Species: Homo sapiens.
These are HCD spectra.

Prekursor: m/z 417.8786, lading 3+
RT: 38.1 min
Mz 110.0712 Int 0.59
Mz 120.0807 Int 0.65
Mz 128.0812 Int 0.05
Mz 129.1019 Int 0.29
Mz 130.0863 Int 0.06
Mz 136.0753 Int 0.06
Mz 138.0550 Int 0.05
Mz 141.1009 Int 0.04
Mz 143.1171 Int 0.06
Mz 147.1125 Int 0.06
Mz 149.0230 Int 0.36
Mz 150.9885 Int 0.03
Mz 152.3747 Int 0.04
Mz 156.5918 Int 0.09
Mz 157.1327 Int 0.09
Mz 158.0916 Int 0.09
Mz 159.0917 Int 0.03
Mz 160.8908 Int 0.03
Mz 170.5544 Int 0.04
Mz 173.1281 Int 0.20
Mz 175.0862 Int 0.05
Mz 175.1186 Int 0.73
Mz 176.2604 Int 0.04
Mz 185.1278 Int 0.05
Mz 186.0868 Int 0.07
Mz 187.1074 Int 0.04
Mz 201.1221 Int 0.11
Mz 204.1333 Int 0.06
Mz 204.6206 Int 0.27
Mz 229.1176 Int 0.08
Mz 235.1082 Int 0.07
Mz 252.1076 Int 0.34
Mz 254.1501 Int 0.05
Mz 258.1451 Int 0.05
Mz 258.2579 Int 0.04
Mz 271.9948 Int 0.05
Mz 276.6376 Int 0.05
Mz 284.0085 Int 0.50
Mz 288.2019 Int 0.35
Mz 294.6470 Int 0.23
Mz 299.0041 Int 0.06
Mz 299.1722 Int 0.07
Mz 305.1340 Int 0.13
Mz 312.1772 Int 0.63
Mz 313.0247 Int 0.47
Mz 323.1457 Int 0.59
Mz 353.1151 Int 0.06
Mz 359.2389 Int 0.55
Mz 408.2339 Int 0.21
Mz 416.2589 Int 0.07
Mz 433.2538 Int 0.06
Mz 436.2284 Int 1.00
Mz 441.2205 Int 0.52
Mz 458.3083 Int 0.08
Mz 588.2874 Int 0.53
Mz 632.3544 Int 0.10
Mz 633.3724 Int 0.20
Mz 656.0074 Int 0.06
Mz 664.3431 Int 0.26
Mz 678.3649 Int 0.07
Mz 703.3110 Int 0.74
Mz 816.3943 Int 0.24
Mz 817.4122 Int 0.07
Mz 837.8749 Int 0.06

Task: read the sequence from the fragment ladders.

Converting the precursor at m/z 417.8786 (3+) to neutral mass gives 1250.614 Da.

y-ion series, C-terminus onward, starting at 19.018 (water plus a proton):
y1 175.1186: +156.1008 = R
y2 312.1772: +137.0586 = H
y3 441.2205: +129.0433 = E
y4 588.2874: +147.0669 = F
y5 703.3110: +115.0236 = D
y6 816.3943: +113.0833 = L/I
Subtract the last y ion from the whole peptide (MH+): 435.23 = a gap of unknown composition

b series, reading in from the N-terminus, initial value a proton (1.007):
b2 252.1076: +251.1003 = tentatively H + N, order unknown
b3 323.1457: +71.0381 = A
b4 436.2284: +113.0827 = L/I
b6 664.3431: +228.1147 = tentatively D + L/I, or E + V, order unknown

Together the steps give [gap 251.1003]ALLDFEHR, with each open stretch written as its mass. L stands for leucine or isoleucine, which have the same mass.

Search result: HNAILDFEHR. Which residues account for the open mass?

251.1003: HN, 251.102 by calculation
The peptide's calculated mass is 1250.616 Da.

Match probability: 99%
Annotated peaks: immonium H 110.07, immonium F 120.08, y2^2+ 156.59, AI-CO internal 157.13, y1-NH3 158.09, y1 175.12, AI internal 185.13, NA internal 186.09, LD-CO internal 201.12, LD internal 229.12, b2 252.11, y4^2+ 294.65, NAI internal 299.17, b3-H2O 305.13, y2 312.18, b3 323.15, a4 408.23, b4 436.23, y3 441.22, y4 588.29, b6 664.34, y5 703.31, y6 816.39